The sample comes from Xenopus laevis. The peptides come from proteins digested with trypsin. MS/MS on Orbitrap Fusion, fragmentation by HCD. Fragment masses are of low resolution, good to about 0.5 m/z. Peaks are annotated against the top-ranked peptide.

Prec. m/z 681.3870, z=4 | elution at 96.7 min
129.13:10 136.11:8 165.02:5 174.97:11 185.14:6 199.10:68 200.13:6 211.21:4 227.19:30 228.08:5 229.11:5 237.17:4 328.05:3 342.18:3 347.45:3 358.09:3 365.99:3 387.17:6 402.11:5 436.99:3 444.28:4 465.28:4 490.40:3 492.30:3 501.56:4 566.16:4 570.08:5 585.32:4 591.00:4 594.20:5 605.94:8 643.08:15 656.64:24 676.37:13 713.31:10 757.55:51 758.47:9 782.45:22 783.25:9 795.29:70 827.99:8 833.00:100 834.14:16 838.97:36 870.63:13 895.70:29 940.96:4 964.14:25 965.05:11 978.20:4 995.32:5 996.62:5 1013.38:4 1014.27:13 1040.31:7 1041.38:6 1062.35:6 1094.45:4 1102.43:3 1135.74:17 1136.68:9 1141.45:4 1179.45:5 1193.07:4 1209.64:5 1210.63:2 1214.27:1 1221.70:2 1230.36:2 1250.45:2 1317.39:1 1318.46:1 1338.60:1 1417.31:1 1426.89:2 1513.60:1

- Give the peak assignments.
  174.97 y1
199.10 a2
227.19 b2
492.30 y9++
643.08 y17+++
656.64 y12++
676.37 y18+++
757.55 y20+++
782.45 y14++
795.29 y21+++
833.00 y22+++ or b14-H2O++
838.97 y15++
870.63 b15++ or y23+++
895.70 y16++
964.14 y17++
1135.74 y20++
1426.89 y13

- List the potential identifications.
  - LIILDEVHLLHDDRGPVLESLVAR, 99%

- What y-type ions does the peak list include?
  y1, y9, y12, y13, y14, y15, y16, y17, y18, y20 and y21.

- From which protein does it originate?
  U5 small nuclear ribonucleoprotein 200 kDa helicase (snrnp200.L, A0A8J1MMC2), residues 610 to 633 (shared; other genes: 2).

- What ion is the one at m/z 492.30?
  At m/z 492.30 the ion is y9++, which denotes the last 9 residues (PVLESLVAR), charge 2+.

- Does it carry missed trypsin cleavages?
  Missed cleavage count: 1; located after R14.